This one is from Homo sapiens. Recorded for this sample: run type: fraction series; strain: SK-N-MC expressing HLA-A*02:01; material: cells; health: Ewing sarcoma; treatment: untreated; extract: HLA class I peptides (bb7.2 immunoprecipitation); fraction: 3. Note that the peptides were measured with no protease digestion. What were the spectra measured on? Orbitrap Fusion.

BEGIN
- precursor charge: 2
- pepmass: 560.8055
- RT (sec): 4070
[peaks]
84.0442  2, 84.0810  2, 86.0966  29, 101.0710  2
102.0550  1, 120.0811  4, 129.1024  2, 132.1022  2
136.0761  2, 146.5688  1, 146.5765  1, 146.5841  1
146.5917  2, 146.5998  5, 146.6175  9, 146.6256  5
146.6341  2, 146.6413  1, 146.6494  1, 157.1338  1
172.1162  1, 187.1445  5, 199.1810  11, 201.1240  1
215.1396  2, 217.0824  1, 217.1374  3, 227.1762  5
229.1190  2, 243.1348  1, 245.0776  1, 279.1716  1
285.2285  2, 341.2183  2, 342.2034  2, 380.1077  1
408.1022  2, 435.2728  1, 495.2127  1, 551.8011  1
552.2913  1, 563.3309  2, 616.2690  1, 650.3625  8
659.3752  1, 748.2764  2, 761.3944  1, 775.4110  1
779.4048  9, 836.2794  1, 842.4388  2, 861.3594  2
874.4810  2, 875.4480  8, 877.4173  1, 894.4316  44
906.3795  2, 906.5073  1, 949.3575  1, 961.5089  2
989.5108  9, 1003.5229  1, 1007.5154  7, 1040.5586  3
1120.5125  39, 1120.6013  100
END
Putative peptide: LLDESQRFL (confidence 99%)
Modifications: none
Formula: C50H81N13O16
Mass error: +3.6 ppm
Matched intensity: 66%
Bonds covered: 8 of 8
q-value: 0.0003
Source protein: Zinc finger protein 551 (ZNF551, Q7Z340)
Species: Homo sapiens
Stretches of unproven order: none
Interpreted peaks: 132.1022 y1, 279.1716 y2, 435.2728 y3, 563.3309 y4, 650.3625 y5, 779.4048 y6, 894.4316 y7, 1007.5154 y8, 227.1762 b2, 342.2034 b3, 842.4388 b7, 989.5108 b8, 761.3944 y6-18, 199.1810 a2, 961.5089 a8, 551.8011 prec-18^2, 552.2913 prec-17^2, 1120.6013 prec, 84.0442 Imm-E-18, 86.0966 Imm-L/I, 101.0710 Imm-Q, 102.0550 Imm-E, 120.0811 Imm-F